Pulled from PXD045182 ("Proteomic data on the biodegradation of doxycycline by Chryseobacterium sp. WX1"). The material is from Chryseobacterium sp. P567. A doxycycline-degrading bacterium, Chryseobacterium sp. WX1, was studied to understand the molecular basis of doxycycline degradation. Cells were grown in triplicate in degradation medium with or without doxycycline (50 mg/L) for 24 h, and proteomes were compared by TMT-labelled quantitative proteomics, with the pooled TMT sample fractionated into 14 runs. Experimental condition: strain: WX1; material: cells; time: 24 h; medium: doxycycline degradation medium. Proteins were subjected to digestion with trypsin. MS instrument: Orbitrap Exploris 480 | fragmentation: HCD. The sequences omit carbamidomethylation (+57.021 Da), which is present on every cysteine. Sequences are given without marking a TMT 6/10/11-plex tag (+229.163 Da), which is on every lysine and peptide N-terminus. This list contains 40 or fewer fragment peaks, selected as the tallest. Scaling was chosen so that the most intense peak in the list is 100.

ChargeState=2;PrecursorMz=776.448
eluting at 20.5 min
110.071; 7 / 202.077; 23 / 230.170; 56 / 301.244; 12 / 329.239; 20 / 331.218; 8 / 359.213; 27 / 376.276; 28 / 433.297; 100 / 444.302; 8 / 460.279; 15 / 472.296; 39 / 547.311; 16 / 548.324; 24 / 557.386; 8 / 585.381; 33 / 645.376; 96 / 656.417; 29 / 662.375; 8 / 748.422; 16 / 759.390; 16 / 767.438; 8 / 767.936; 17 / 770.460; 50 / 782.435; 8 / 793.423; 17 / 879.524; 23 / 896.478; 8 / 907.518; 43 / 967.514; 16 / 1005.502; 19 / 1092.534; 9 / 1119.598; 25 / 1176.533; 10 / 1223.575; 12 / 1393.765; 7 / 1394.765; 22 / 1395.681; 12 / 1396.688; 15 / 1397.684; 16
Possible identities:
- ELIANHPN[Deamidated]GK	0.99
Molecular formula: C63[13C]8H116N16[15N]2O20 | Theoretical neutral mass: 1550.8822 Da | Matched intensity: 71% | Bond coverage: 9 of 9 | Residues whose order the peaks leave open: none
Interpreted peaks:
mz,ion
376.276,y1
433.297,y2
548.324,y3
645.376,y4
782.435,y5
896.478,y6
967.514,y7
359.213,b1
472.296,b2
585.381,b3
656.417,b4
770.460,b5
907.518,b6
1119.598,b8
331.218,a1
444.302,a2
557.386,a3
879.524,a6
767.438,prec-H2O²⁺
767.936,prec-NH3²⁺
110.071,imm. H
230.170,whole tag